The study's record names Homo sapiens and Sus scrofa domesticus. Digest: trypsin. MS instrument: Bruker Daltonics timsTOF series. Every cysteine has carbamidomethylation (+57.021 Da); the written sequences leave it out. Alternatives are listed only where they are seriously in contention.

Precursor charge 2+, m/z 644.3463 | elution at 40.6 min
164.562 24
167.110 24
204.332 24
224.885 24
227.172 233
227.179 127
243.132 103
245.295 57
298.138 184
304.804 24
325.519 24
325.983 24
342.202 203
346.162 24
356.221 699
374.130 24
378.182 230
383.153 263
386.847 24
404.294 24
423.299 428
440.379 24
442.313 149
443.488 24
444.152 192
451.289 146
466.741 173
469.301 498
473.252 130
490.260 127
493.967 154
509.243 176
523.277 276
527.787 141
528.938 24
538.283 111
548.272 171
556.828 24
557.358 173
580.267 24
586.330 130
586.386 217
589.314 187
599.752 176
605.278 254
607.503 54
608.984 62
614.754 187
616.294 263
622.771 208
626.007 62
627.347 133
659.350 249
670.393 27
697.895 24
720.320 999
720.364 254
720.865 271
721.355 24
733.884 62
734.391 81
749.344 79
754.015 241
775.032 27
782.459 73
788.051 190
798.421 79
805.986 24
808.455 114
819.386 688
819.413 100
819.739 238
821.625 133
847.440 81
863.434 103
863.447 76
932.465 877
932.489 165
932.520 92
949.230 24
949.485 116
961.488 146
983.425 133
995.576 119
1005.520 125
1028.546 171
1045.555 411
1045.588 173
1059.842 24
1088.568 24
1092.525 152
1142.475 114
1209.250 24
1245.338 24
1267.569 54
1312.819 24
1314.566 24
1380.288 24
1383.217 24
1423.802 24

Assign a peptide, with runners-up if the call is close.
EIILVDDLSDR, 0.99

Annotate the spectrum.
b_2 243.13, b_3 356.22, b_4-H2O 451.29, y_8 2+ 466.74, b_4 469.30, y_4 490.26, y_9 2+ 523.28, y_5 605.28, y_6 720.32, b_7 798.42, y_7 819.39, y_8 932.47, y_9-NH3 1028.55, y_9 1045.56

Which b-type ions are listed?
b2, b3, b4 and b7.

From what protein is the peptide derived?
Polypeptide N-acetylgalactosaminyltransferase 4 (GALNT4, Q8N4A0, Homo sapiens), residues 169 to 179; the same sequence is also encoded elsewhere (other genes: 1).

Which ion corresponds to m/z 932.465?
m/z 932.465 corresponds to y_8, i.e. the last 8 residues (LVDDLSDR), charge 1+.

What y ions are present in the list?
y4, y5, y6, y7, y8 and y9.